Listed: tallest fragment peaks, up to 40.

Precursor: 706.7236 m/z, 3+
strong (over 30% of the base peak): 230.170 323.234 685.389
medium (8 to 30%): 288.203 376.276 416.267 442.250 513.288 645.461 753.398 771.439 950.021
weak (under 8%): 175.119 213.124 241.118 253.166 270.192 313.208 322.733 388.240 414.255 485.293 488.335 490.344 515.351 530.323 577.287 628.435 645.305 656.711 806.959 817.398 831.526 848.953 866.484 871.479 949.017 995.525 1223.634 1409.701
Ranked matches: {"(tmt)-M(ox)EAPE(me)IELDADLRK(tmt)": "strong"}
PTMs: a TMT 6/10/11-plex tag on the N-terminus, oxidation on M1, methylation on E5 and a TMT 6/10/11-plex tag on K14; Elemental formula: C86[13C]8H158N20[15N]2O30S; Error: +2.2 ppm; Share of listed intensity explained: 81%; Backbone bonds with an ion: 8 of 13; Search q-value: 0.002; Precursor neutral mass: 2117.149 Da; Residues the ladder does not order: P4-E5, I6-E7, L8-D9, A10-D11, L12-R13
Ion assignments: 376.276: y1, 645.461: y3, 323.234: y3++, 831.526: y5, 416.267: y5++, 530.323: y7++, 771.439: y11++, 806.959: y12++, 871.479: y13++, 577.287: b3, 817.398: b5, 515.351: y2-NH3, 628.435: y3-NH3, 442.250: b2-CH4SO, 513.288: b3-CH4SO, 753.398: b5-CH4SO, 866.484: b6-CH4SO, 995.525: b7-CH4SO, 1223.634: b9-CH4SO, 1409.701: b11-CH4SO, 685.389: precursor-CH4SO+++, 213.124: internal-PE(me)-CO, 241.118: internal-PE(me), 270.192: internal-LR, 230.170: intact tag

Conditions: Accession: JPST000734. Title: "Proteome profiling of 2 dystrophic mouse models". The sample comes from Mus musculus. Sample conditions: strain: C57BL/6 background; material: tibialis anterior muscle; health: mixed: healthy and Duchenne muscular dystrophy models; multiplexed genotypes: wild type, mdx, mdx52 (3 mice each); fraction: IEF fraction 36. The protease here was trypsin. Recorded with HCD fragmentation (instrument: Q Exactive).